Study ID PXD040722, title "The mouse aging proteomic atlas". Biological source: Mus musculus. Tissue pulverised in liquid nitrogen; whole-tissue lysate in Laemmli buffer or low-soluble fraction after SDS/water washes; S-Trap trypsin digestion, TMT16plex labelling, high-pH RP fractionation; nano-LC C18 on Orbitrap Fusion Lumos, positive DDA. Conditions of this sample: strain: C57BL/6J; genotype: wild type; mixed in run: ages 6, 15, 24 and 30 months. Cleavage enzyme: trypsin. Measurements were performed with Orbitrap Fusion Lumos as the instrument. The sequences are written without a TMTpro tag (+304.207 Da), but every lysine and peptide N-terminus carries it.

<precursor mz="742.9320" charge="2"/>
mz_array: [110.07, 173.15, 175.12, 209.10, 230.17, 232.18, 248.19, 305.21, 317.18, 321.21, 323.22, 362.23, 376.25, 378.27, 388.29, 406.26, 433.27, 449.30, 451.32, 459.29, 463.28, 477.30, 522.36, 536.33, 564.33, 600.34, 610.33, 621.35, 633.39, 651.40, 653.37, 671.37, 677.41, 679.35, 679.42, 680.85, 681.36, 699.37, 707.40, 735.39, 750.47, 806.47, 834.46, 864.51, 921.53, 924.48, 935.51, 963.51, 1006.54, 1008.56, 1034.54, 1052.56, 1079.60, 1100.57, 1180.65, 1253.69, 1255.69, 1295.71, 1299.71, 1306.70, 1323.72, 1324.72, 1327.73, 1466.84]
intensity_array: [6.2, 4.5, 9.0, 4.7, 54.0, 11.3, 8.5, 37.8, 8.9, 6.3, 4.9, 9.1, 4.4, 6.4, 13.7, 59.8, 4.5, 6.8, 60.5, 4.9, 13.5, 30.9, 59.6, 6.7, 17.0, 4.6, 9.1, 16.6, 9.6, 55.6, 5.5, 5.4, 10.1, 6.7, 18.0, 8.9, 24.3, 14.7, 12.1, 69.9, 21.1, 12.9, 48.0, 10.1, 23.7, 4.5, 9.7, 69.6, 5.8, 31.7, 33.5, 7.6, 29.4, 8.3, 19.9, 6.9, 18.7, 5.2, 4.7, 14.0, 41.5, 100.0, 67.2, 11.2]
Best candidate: TASGNVEAK (confidence 0.99)
Mods: only the fixed ones
Elemental formula: C51[13C]14H111N13[15N]4O21
Theoretical neutral mass: 1483.8492 Da
Error: +0.2 ppm
Share of listed intensity explained: 56%
Bond coverage: 8 of 8
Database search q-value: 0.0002
Source protein: Metastasis-associated protein MTA3 (Mta3, Q924K8)
Position in protein: 33-41
Observed mass: 1483.849 Da
Residues the ladder does not order: none
Ions assigned:
305.21  whole tag
378.27  a1
406.26  b1
449.30  a2
451.32  y1
459.29  b2-H2O
477.30  b2
522.36  y2
536.33  a3
564.33  b3
621.35  b4
633.39  y3-H2O
651.40  y3
707.40  a5
735.39  b5
750.47  y4
806.47  a6
834.46  b6
864.51  y5
921.53  y6
935.51  a7
963.51  b7
1006.54  a8
1008.56  y7
1034.54  b8
1079.60  y8